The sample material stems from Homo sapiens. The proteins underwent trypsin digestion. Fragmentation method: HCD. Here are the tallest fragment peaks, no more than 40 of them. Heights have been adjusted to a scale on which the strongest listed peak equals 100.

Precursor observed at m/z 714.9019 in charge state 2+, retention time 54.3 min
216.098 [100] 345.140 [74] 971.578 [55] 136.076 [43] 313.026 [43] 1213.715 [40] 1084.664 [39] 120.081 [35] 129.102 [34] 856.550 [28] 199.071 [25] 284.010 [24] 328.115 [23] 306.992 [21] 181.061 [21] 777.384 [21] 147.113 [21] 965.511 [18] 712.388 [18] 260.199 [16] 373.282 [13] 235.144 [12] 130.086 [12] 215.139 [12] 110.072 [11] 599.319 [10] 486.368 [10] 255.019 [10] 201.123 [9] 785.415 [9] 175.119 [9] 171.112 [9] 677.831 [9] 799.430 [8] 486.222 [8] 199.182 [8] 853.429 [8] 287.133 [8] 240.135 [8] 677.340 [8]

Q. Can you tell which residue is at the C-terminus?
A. Lysine (K).

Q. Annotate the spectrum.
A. 147.113 = y1; 260.199 = y2; 373.282 = y3; 486.368 = y4; 856.550 = y8; 971.578 = y9; 1084.664 = y10; 1213.715 = y11; 216.098 = b2; 345.140 = b3; 129.102 = y1-H2O; 130.086 = y1-NH3; 199.071 = b2-NH3; 328.115 = b3-NH3; 486.222 = QEID internal

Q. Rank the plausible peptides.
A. SQEIDGQ(deam)ALLLLK, 99%

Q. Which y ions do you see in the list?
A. y1, y2, y3, y4, y8, y9, y10 and y11.

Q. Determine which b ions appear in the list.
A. b2 and b3.

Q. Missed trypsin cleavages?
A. No, none.

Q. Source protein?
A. Polyhomeotic-like protein 1 (PHC1, P78364), residues 964 to 976.